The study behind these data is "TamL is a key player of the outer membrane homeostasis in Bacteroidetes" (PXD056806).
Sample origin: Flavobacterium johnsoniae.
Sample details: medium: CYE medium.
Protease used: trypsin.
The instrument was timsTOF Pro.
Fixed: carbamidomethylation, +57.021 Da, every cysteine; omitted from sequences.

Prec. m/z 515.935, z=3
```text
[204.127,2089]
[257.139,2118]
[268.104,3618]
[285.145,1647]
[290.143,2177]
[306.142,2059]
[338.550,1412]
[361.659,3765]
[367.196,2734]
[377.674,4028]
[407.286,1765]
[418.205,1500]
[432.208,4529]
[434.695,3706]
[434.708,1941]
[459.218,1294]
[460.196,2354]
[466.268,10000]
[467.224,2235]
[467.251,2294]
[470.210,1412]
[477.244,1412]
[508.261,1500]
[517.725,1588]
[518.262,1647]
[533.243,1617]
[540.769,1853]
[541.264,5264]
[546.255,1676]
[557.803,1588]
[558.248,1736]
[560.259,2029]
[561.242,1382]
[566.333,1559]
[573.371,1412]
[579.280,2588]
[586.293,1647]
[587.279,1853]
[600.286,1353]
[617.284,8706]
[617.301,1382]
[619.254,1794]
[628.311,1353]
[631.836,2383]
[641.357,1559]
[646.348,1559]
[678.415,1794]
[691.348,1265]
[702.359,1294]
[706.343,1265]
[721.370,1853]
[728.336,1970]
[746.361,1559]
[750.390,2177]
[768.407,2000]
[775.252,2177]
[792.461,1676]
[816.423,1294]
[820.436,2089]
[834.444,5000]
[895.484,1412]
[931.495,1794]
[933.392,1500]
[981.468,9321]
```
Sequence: FHFNAHNLVVYGK (prob. 0.99)
PTMs: none | Elemental formula: C74H104N20O17 | Intensity explained: 36% | Bonds covered: 8 of 12 | Measured neutral mass: 1544.783 Da | Order not shown by the fragments: F1-F3, Y11-K13
Annotation:
```text
[204.127,2089] <n/a>
[257.139,2118] <a2>
[268.104,3618] <n/a>
[285.145,1647] <n/a>
[290.143,2177] <n/a>
[306.142,2059] <n/a>
[338.550,1412] <n/a>
[361.659,3765] <n/a>
[367.196,2734] <y3>
[377.674,4028] <b6^2>
[407.286,1765] <n/a>
[418.205,1500] <n/a>
[432.208,4529] <b3>
[434.695,3706] <b7^2>
[434.708,1941] <n/a>
[459.218,1294] <n/a>
[460.196,2354] <n/a>
[466.268,10000] <y4>
[467.224,2235] <n/a>
[467.251,2294] <n/a>
[470.210,1412] <n/a>
[477.244,1412] <n/a>
[508.261,1500] <n/a>
[517.725,1588] <n/a>
[518.262,1647] <n/a>
[533.243,1617] <n/a>
[540.769,1853] <b9^2>
[541.264,5264] <n/a>
[546.255,1676] <b4>
[557.803,1588] <y10^2>
[558.248,1736] <n/a>
[560.259,2029] <n/a>
[561.242,1382] <n/a>
[566.333,1559] <n/a>
[573.371,1412] <n/a>
[579.280,2588] <n/a>
[586.293,1647] <n/a>
[587.279,1853] <n/a>
[600.286,1353] <n/a>
[617.284,8706] <b5>
[617.301,1382] <n/a>
[619.254,1794] <n/a>
[628.311,1353] <n/a>
[631.836,2383] <n/a>
[641.357,1559] <n/a>
[646.348,1559] <n/a>
[678.415,1794] <y6>
[691.348,1265] <b12-18^2>
[702.359,1294] <n/a>
[706.343,1265] <n/a>
[721.370,1853] <n/a>
[728.336,1970] <n/a>
[746.361,1559] <n/a>
[750.390,2177] <n/a>
[768.407,2000] <n/a>
[775.252,2177] <n/a>
[792.461,1676] <y7>
[816.423,1294] <n/a>
[820.436,2089] <n/a>
[834.444,5000] <n/a>
[895.484,1412] <n/a>
[931.495,1794] <n/a>
[933.392,1500] <n/a>
[981.468,9321] <b8>
```